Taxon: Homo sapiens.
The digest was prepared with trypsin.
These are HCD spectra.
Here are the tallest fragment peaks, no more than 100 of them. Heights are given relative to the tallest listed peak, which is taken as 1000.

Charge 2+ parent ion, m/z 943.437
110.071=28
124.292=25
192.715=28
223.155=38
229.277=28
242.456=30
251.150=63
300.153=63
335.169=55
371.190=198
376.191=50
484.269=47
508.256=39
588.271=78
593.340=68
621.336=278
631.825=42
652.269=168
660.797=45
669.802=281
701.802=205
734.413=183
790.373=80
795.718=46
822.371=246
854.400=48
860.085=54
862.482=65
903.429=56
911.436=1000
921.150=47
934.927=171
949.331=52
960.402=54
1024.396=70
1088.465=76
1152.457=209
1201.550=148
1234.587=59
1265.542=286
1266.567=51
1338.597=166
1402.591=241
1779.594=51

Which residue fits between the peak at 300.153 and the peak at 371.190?
With a residue mass of 71.037, alanine (A) matches the gap of 71.037.

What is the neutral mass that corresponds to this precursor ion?
1884.859 Da, calculated as (m/z − 1.00728) × 2.

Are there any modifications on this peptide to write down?
Yes. Mods: oxidation on M12.

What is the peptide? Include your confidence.
LEGAIHLQEQDM(ox)ENSR, probability 99%

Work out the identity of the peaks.
110.071 is H immonium; 223.155 is int. IH-28; 251.150 is int. IH; 300.153 is b3; 371.190 is b4; 376.191 is y3; 484.269 is b5; 588.271 is y5-64; 593.340 is a6; 621.336 is b6; 652.269 is y5; 669.802 is y11-64(2+); 701.802 is y11(2+); 734.413 is b7; 790.373 is y14-64(2+); 822.371 is y14(2+); 862.482 is b8; 911.436 is prec-64(2+); 934.927 is prec-17(2+); 960.402 is y8-64; 1024.396 is y8; 1152.457 is y9; 1234.587 is b11; 1265.542 is y10; 1338.597 is y11-64; 1402.591 is y11

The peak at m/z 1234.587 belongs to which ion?
The ion b11 gives the peak at m/z 1234.587; it corresponds to the first 11 residues (LEGAIHLQEQD), charge 1+.

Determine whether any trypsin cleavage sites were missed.
There are none.

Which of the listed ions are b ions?
b3, b4, b5, b6, b7, b8 and b11.

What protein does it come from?
HAUS augmin-like complex subunit 4 (HAUS4, Q9H6D7), residues 306 to 321.